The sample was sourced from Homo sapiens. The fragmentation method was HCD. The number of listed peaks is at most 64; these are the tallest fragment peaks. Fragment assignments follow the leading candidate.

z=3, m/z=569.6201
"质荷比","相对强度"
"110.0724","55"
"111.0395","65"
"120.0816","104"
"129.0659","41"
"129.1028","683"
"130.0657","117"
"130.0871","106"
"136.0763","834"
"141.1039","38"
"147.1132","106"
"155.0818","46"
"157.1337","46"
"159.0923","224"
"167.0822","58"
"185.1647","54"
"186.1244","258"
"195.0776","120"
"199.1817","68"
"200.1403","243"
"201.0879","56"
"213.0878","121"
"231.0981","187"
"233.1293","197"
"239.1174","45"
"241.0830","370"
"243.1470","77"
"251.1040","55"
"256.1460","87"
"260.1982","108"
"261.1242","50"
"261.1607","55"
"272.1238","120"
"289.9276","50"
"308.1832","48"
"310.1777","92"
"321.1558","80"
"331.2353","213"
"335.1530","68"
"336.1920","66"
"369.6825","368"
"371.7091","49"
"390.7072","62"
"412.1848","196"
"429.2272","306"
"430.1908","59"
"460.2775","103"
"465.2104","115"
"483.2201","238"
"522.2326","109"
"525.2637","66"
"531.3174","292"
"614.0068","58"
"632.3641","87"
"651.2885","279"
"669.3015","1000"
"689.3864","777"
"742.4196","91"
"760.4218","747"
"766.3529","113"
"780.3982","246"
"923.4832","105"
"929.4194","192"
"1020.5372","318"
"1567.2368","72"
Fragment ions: {"y1 +K": 147.1132, "y2 +I": 260.1982, "y3 +A": 331.2353, "y4 +E": 460.2775, "y5 +A": 531.3174, "y6 +T": 632.3641, "y7 +G": 689.3864, "y8 +A": 760.4218, "y9 +Y": 923.4832, "y10 +P": 1020.5372, "y1-H2O": 129.1028, "y1-NH3": 130.0871, "y7-H2O 2+": 336.1920, "y8-H2O": 742.4196, "y8-H2O 2+": 371.7091, "y15-H2O 2+": 780.3982, "b2-H2O": 241.0830, "b5-H2O": 483.2201, "b6-H2O": 669.3015, "b6-H2O 2+": 335.1530, "b7-H2O": 766.3529, "b8-H2O": 929.4194, "b8-H2O 2+": 465.2104, "a2": 231.0981, "internal AG": 129.0659, "internal GK": 186.1244, "internal AE": 201.0879, "internal PY-CO": 233.1293, "internal GGK": 243.1470, "internal PY": 261.1242, "internal AEA": 272.1238, "internal GGKW": 429.2272, "imm Y": 136.0763, "imm W": 159.0923}
Peptide: EEGGKWPYAGTAEAIK
How sure: 99%
Formula: C77H115N19O25
Precursor error: +4.3 ppm
Matched intensity: 75%
Organism: Homo sapiens
Precursor neutral mass: 1705.838 Da